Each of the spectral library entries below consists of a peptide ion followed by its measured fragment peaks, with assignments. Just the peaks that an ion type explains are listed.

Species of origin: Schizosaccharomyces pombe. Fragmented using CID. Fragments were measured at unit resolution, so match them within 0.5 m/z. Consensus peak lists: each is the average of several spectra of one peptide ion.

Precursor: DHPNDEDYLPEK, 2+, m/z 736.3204
pico 253.10 intens. 10 (b2)
pico 373.30 intens. 7 (y3)
pico 610.30 intens. 2 (y10++)
pico 649.40 intens. 19 (y5)
pico 679.00 intens. 14 (y11++)
pico 708.40 intens. 10 (b6)
pico 727.20 intens. 100 (prec-H2O++)
pico 823.40 intens. 8 (b7)
pico 893.50 intens. 3 (y7)
pico 1081.40 intens. 7 (b9-H2O)
pico 1099.40 intens. 10 (b9)
pico 1122.60 intens. 10 (y9)
pico 1123.40 intens. 3 (y9 isotope)
pico 1219.50 intens. 42 (y10)
ID confidence: 99%

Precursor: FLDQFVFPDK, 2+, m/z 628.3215
pico 233.20 intens. 10 (a2)
pico 261.20 intens. 9 (b2)
pico 359.20 intens. 40 (y3)
pico 360.30 intens. 4 (y3 isotope)
pico 376.30 intens. 7 (b3)
pico 488.30 intens. 9 (y4-H2O)
pico 506.30 intens. 86 (y4)
pico 507.40 intens. 10 (y4 isotope)
pico 588.30 intens. 4 (y5-NH3)
pico 605.40 intens. 24 (y5)
pico 606.40 intens. 12 (y5 isotope)
pico 619.10 intens. 100 (prec-H2O++)
pico 732.40 intens. 8 (b6-H2O)
pico 733.30 intens. 10 (b6-NH3)
pico 750.30 intens. 42 (b6)
pico 751.40 intens. 12 (b6 isotope)
pico 752.40 intens. 17 (y6)
pico 753.40 intens. 5 (y6 isotope)
pico 879.50 intens. 7 (b7-H2O)
pico 880.50 intens. 16 (y7)
pico 881.50 intens. 3 (y7 isotope)
pico 897.40 intens. 31 (b7)
pico 898.50 intens. 6 (b7 isotope)
pico 978.50 intens. 3 (y8-NH3)
pico 995.50 intens. 60 (y8)
pico 996.50 intens. 12 (y8 isotope)
ID confidence: 99%